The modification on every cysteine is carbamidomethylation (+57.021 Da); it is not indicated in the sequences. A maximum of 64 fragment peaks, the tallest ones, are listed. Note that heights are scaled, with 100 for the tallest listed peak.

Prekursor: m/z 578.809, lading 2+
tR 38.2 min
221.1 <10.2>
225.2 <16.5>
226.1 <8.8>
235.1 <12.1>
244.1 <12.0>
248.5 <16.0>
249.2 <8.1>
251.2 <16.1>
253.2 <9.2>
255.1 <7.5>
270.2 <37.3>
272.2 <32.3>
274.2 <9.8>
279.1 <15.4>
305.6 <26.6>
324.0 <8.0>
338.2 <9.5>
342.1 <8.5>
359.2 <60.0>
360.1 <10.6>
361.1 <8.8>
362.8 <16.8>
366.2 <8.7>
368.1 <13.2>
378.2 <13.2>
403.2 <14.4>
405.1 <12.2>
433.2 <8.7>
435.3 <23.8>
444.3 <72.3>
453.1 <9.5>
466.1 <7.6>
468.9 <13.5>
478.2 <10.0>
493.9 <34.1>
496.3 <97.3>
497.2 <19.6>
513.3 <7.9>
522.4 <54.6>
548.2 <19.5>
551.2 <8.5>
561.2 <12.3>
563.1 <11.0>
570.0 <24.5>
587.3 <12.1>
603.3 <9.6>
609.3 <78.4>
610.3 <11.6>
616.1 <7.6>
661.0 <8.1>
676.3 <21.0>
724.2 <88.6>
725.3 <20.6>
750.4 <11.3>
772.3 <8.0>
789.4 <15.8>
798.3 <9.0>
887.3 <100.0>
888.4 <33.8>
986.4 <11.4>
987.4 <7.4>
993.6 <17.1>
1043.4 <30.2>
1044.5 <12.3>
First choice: LGVYDIHSPR
Probability: 0.99
Mods: none
Molecular formula: C52H81N15O15
Monoisotopic mass: 1155.6037 Da
Explained intensity: 67%
Backbone bonds with an ion: 8 of 9
Protein match: 5-methyltetrahydropteroyltriglutamate--homocysteine methyltransferase (metE, P80877)
Residues: 692-701
Species: Bacillus subtilis
Measured neutral mass: 1155.603 Da
Specificity: one end was not made by the enzyme
Stretches of unproven order: P9-R10
Interpreted peaks: y2-NH3 255.1, b3 270.2, y2 272.2, y3-NH3 342.1, y3 359.2, y3 M+1 360.1, y6^2 362.8, b4 433.2, y7^2 444.3, y4-H2O 478.2, y8^2 493.9, y4 496.3, y4 M+1 497.2, y9-H2O^2 513.3, y9^2 522.4, b5 548.2, precursor-H2O^2 570.0, y5 609.3, y5 M+1 610.3, y6 724.2, y6 M+1 725.3, b7 798.3, y7 887.3, y7 M+1 888.4, y8 986.4, y8 M+1 987.4, y9 1043.4, y9 M+1 1044.5

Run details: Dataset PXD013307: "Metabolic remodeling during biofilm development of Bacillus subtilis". This sample is of Bacillus subtilis subsp. subtilis NCIB 3610 = ATCC 6051 = DSM 10 origin. enzyme=trypsin. Dissociation method: HCD. Expect fragment mass errors of up to 0.5 m/z.